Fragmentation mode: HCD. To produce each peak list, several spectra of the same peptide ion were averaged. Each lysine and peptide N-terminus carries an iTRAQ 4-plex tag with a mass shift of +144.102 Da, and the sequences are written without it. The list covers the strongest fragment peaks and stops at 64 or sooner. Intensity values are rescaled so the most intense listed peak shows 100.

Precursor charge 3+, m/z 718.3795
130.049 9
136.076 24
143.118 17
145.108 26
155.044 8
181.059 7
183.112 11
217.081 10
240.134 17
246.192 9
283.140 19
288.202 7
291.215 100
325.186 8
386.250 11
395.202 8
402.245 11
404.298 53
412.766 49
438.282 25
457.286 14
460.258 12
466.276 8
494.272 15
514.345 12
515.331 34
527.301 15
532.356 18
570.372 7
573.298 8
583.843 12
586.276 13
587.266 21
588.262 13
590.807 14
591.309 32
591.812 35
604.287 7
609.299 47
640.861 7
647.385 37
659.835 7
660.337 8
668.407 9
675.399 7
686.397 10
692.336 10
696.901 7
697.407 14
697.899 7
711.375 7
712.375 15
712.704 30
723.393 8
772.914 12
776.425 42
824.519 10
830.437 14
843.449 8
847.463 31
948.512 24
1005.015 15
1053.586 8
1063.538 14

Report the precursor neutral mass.
Mass (neutral) 2152.117 Da, computed as (m/z − 1.00728) × 3.

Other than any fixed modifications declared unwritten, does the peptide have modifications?
No reportable modification.

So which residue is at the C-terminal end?
Lysine, K.

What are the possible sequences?
SYVDTYNINDNKFK
Reliability: confident, 99%

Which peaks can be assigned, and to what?
136.076 is immonium Y | 145.108 is whole tag | 291.215 is y_1 | 395.202 is b_2 | 412.766 is y_4(2+) | 438.282 is y_2 | 466.276 is a_3 | 494.272 is b_3 | 527.301 is y_6(2+) | 583.843 is y_7(2+) | 609.299 is b_4 | 640.861 is y_8(2+) | 692.336 is b_5-H2O | 712.375 is precursor-H2O(3+) | 712.704 is precursor-NH3(3+) | 772.914 is y_10(2+) | 824.519 is y_4 | 830.437 is y_11(2+) | 1053.586 is y_6

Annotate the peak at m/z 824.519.
m/z 824.519: y_4, the last 4 residues (NKFK), charge 1+.

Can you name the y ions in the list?
y1, y2, y4, y6, y7, y8, y10 and y11.